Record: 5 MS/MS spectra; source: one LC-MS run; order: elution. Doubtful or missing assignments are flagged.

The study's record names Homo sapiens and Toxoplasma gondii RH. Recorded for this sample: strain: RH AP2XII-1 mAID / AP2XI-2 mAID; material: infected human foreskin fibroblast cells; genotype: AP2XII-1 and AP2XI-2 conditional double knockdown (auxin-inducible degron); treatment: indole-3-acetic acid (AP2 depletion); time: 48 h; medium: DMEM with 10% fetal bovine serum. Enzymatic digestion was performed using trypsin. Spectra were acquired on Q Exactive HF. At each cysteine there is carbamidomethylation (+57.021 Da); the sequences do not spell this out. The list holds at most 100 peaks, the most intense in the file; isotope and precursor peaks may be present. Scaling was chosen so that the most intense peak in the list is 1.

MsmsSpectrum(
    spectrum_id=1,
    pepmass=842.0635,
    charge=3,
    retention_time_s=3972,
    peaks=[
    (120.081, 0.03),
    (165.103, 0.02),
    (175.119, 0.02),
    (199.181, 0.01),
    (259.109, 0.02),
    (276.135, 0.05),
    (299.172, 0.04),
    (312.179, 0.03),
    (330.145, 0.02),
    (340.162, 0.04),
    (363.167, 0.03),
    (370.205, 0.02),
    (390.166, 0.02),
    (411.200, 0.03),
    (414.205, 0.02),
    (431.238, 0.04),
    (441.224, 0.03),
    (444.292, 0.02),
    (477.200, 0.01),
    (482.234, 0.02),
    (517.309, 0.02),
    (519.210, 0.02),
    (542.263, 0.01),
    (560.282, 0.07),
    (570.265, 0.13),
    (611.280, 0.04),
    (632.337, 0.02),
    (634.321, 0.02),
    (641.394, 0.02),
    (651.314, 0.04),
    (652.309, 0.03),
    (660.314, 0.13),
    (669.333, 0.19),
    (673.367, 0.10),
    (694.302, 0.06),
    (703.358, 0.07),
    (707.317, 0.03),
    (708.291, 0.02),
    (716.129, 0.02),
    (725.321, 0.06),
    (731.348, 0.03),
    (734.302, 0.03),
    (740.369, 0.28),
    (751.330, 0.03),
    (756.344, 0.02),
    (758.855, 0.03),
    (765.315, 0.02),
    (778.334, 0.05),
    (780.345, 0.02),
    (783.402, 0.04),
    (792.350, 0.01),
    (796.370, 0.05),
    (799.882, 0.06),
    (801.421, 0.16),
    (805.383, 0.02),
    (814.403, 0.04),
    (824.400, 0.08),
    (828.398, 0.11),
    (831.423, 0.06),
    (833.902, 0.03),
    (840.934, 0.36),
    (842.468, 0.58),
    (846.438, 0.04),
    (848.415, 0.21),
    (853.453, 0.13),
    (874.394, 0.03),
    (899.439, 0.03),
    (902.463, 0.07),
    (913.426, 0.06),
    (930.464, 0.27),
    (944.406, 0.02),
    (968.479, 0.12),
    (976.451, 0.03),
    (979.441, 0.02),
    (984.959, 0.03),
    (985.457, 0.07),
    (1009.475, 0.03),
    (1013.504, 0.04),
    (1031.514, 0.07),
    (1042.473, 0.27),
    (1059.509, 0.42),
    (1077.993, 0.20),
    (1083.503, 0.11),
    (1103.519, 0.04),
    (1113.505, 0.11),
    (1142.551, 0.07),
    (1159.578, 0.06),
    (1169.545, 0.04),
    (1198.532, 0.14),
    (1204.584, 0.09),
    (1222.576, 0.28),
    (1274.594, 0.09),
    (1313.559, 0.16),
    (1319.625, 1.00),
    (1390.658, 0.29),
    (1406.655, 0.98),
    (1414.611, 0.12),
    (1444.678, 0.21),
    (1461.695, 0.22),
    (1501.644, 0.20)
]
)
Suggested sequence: AVQAAN(deam)GDTPHAGEETECGAIVLGR
Reliability: 95%
Assignments: 175.119: y1+, 299.172: b3+, 370.205: b4+, 444.292: y4+, 725.321: b15++, 731.348: y14++, 799.882: y15++, 848.415: y16++, 976.451: y19-NH3++, 984.959: y19++, 985.457: y19++ isotope, 1042.473: y20++, 1077.993: y21++, 1113.505: y22++, 1204.584: y11+, 1390.658: y13+, 1444.678: y14-NH3+, 1461.695: y14+
Another precursor seems to contribute: LLPNQAAENASTDDDDLAVEEHR/3 at m/z 841.72, with 312.179: y2+, 441.224: y3+, 570.265: y4+, 669.333: y5+, 740.369: y6+, 853.453: y7+, 968.479: y8+, 1083.503: y9+, 1198.532: y10+, 1313.559: y11+, 1414.611: y12+, 1501.644: y13+

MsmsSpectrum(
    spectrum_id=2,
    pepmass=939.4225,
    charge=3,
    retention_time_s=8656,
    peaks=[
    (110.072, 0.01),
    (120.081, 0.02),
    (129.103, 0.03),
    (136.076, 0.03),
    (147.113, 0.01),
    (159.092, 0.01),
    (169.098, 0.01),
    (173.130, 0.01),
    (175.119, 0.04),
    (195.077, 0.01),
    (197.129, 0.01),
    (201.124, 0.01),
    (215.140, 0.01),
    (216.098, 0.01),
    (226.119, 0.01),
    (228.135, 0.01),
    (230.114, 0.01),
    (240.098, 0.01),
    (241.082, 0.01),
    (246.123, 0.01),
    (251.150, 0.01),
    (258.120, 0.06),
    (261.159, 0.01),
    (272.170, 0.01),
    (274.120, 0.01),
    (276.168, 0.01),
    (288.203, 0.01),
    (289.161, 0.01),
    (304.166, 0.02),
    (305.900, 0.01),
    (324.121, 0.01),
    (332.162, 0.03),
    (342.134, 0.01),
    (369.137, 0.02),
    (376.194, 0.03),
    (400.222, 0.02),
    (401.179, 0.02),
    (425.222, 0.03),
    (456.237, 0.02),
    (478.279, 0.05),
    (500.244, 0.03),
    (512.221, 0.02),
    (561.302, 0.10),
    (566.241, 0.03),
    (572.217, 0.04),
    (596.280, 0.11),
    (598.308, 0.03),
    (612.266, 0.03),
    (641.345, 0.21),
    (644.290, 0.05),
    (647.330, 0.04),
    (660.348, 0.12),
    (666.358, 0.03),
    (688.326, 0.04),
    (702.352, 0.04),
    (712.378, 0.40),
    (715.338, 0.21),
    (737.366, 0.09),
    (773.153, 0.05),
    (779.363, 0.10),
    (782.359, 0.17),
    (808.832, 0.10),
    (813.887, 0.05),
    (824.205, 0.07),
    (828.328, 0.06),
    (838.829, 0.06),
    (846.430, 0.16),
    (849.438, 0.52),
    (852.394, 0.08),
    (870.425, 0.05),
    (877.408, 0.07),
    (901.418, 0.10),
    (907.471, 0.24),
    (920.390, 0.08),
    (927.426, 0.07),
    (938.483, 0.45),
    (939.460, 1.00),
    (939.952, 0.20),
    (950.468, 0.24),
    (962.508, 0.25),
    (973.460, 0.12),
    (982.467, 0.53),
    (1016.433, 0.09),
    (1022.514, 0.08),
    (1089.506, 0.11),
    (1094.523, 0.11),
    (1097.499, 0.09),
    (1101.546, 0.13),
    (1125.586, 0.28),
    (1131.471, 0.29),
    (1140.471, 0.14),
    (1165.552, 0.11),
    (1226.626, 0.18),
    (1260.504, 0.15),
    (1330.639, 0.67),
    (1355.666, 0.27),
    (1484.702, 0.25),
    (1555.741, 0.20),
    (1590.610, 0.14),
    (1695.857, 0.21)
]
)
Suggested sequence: REDVSGAGEDDEAEETYLHAYGFVR with an M+1 precursor
Reliability: 99%
Assignments: 110.072: imm. H, 120.081: imm. F, 136.076: imm. Y, 175.119: y1+, 216.098: int SGA, 251.150: int LH, 304.166: int GFV, 401.179: b3+, 425.222: y7++, 478.279: y4+, 500.244: b4+, 566.241: b11++, 641.345: y5+, 644.290: b6+, 712.378: y6+, 715.338: b7+, 849.438: y7+, 901.418: b9+, 962.508: y8+, 1016.433: b10+, 1125.586: y9+, 1131.471: b11+, 1226.626: y10+, 1260.504: b12+, 1355.666: y11+, 1484.702: y12+, 1555.741: y13+

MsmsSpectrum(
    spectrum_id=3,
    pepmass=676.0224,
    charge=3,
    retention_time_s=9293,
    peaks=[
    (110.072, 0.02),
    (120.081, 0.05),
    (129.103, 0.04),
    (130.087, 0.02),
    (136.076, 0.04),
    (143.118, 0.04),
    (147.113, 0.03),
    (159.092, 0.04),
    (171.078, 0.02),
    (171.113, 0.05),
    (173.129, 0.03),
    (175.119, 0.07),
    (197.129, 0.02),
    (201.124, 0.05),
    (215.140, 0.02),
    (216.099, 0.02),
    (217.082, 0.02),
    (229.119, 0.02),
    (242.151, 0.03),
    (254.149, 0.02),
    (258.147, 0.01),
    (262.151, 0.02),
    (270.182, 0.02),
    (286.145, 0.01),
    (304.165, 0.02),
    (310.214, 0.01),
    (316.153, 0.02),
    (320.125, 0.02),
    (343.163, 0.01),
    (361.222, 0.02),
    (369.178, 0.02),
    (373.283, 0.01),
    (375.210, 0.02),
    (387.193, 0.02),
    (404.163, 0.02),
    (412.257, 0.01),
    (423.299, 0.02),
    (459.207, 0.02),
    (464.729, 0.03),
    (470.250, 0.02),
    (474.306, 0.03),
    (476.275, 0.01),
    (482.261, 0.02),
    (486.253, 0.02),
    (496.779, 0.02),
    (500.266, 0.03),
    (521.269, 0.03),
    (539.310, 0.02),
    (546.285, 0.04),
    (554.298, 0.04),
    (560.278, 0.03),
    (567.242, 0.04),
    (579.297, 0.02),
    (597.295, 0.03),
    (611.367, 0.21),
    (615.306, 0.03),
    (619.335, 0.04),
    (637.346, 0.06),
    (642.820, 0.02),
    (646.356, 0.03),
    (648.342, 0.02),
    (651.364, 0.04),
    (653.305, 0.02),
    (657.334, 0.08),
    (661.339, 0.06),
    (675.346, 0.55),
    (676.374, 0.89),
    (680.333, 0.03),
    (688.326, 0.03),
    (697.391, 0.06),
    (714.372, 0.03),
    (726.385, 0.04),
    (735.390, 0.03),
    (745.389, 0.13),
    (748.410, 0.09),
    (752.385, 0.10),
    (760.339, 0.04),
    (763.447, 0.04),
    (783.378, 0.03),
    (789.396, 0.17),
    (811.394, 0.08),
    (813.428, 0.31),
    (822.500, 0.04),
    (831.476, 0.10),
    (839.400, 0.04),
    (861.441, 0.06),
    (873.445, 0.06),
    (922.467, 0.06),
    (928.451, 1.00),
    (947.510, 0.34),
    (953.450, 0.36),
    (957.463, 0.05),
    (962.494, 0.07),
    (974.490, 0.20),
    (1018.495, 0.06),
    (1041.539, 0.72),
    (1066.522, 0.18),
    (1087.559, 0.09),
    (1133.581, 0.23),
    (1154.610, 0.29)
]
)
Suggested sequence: AVVTDLDGTLLN(deam)SDHLVSR
Reliability: 99%
Assignments: 110.072: imm. H, 143.118: a2+, 171.113: b2+, 173.129: int VT-CO, 175.119: y1+, 197.129: int TL-H2O, 201.124: int VT, 215.140: int TL, 217.082: int TD, 229.119: int DL, 262.151: y2+, 270.182: b3+, 316.153: int VTD, 361.222: y3+, 464.729: y8++, 474.306: y4+, 486.253: b5+, 521.269: y9++, 611.367: y5+, 619.335: y11-H2O++, 648.342: y12-NH3++, 714.372: b7+, 726.385: y6+, 813.428: y7+, 928.451: y8+, 1041.539: y9+, 1154.610: y10+

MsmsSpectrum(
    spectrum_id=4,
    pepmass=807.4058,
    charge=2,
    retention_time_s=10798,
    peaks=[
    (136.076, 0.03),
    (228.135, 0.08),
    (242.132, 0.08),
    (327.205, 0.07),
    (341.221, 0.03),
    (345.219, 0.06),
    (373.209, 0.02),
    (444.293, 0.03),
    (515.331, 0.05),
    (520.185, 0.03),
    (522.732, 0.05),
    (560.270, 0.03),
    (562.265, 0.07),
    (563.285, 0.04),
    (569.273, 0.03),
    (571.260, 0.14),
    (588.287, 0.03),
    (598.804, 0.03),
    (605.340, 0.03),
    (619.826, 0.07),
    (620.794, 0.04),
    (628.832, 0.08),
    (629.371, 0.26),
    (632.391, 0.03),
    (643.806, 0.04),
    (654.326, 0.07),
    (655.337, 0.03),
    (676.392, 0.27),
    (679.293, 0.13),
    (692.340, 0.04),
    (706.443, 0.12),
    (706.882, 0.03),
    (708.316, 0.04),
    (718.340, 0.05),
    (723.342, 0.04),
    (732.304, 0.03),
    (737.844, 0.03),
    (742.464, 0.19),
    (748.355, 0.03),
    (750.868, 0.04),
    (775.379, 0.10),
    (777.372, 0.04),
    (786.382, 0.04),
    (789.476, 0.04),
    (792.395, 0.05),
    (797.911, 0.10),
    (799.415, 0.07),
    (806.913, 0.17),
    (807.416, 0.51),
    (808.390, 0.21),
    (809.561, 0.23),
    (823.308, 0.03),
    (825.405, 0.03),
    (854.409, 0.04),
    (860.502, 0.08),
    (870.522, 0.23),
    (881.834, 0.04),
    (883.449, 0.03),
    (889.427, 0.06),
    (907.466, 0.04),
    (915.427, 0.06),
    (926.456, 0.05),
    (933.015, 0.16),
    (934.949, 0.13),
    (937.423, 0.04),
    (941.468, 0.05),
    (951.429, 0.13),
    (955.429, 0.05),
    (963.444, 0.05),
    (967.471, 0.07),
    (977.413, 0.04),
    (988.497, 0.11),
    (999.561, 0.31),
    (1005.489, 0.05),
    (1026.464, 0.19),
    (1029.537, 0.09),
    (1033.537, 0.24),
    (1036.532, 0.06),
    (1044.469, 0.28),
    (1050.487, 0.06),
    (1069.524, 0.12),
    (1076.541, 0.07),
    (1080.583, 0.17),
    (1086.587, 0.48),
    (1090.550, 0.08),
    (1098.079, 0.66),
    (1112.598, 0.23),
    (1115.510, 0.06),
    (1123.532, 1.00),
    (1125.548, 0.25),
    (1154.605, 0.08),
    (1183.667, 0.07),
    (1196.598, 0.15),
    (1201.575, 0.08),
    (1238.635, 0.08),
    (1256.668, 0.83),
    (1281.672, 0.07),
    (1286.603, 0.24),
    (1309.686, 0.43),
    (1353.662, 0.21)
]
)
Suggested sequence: no peptide assigned

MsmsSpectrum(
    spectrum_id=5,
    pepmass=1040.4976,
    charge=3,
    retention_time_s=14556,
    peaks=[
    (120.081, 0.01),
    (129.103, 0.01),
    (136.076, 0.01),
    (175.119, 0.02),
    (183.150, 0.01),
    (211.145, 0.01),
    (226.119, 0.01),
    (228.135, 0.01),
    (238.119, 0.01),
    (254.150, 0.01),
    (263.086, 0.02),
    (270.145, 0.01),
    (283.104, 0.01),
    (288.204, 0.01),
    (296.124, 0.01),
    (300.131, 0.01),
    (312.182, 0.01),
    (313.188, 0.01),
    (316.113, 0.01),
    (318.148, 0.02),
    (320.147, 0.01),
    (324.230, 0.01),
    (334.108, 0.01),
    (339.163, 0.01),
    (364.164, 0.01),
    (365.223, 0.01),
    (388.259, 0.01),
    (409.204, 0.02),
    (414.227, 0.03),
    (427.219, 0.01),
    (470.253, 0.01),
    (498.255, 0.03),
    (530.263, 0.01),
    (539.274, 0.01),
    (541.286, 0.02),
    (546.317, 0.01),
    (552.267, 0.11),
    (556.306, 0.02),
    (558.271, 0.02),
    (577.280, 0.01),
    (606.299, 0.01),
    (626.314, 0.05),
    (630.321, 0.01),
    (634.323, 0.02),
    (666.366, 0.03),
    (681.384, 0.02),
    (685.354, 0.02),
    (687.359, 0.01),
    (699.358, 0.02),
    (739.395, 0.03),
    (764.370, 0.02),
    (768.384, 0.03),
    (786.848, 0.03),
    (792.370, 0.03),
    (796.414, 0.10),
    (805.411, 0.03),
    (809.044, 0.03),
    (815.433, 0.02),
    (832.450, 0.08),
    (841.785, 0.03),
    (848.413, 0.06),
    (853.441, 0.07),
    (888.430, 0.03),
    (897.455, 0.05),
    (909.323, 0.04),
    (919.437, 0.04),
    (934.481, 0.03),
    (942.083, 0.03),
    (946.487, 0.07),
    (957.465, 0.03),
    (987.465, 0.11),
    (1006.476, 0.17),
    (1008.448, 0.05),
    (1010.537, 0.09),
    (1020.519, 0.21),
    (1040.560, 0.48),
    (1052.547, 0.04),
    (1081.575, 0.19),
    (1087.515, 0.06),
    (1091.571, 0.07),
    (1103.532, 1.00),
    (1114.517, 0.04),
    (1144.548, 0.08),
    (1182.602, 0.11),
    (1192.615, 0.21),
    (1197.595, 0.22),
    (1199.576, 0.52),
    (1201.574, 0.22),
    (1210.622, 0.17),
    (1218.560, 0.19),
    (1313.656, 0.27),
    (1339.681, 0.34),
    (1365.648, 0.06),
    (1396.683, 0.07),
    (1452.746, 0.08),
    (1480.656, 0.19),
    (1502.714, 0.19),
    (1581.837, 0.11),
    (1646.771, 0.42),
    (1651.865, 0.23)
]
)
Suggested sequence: AWRPGIDTLAEGEELDFDPSAYEMLHR with an M+1 precursor
Reliability: 99%
Assignments: 120.081: imm. F, 136.076: imm. Y, 175.119: y1+, 270.145: y4-NH3++, 312.182: y2+, 316.113: int EGE, 414.227: b3+, 539.274: y4-NH3+, 541.286: b10++, 552.267: y9++, 556.306: y4+, 634.323: b12++, 681.384: b6+, 685.354: y5+, 796.414: b7+, 848.413: y6+, 897.455: b8+, 919.437: y7+, 1006.476: y8+, 1010.537: b9+, 1081.575: b10+, 1103.532: y9+, 1192.615: b11-H2O+, 1210.622: b11+, 1218.560: y10+, 1365.648: y11+, 1396.683: b13+, 1480.656: y12+